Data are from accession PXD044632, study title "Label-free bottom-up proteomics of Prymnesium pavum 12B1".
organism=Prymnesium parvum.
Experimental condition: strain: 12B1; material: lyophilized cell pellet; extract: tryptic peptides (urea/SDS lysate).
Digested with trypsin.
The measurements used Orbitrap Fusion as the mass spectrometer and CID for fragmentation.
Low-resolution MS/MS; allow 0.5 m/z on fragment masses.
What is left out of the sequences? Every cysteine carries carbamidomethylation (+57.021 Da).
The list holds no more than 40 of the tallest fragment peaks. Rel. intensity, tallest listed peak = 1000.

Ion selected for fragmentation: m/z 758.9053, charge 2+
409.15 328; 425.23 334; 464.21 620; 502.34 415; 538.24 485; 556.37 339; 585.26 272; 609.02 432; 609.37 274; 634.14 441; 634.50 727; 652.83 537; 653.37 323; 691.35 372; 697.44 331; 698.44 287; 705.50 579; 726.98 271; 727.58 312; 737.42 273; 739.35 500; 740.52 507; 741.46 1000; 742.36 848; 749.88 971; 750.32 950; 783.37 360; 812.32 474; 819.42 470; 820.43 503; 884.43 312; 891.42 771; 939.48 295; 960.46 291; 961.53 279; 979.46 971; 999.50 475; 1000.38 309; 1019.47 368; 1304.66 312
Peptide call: VIVLLCQQVDSSR (0.99)
Modifications: only the fixed ones
Precursor mass error: -7.8 ppm
Intensity explained: 26%
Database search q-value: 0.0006
Taxon: Prymnesium parvum
Precursor neutral mass: 1515.796 Da
Stretches of unproven order: V1-I2, V3-L4, Q8-V9, D10-R13
Peak identities:
parent-H2O^2 749.88
y(8) 979.46
y(4) 464.21
y(11)^2 652.83
y(7) 819.42
y(6) 691.35
b(4) 425.23
y(11) 1304.66
b(6) 698.44